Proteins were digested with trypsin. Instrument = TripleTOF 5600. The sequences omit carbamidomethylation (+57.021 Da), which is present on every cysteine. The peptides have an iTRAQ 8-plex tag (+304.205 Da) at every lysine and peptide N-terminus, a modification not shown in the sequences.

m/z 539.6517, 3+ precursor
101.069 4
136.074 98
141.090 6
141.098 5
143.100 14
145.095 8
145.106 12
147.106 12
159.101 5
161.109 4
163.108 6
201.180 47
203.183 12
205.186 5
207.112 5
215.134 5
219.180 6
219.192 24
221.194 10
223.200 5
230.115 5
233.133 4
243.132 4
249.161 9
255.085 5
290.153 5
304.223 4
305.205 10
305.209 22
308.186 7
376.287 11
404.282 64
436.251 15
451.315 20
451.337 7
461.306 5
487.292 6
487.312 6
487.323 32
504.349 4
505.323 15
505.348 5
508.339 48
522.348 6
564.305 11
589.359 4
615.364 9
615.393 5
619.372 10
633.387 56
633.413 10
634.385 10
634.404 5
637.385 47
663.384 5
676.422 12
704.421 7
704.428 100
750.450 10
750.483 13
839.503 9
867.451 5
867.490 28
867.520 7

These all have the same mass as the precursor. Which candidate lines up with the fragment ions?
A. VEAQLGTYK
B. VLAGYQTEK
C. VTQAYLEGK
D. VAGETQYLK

Which one? C, VTQAYLEGK.

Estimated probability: 99%
What each peak is: 136.074 is Imm-Y, 230.115 is internal-TQ, 243.132 is internal-LE, 376.287 is a1, 404.282 is b1, 451.315 is y1, 487.323 is b2-H2O, 505.323 is b2, 508.339 is y2, 619.372 is y3-H2O, 633.387 is b3, 634.385 is b3 M+1, 637.385 is y3, 704.428 is b4, 867.490 is b5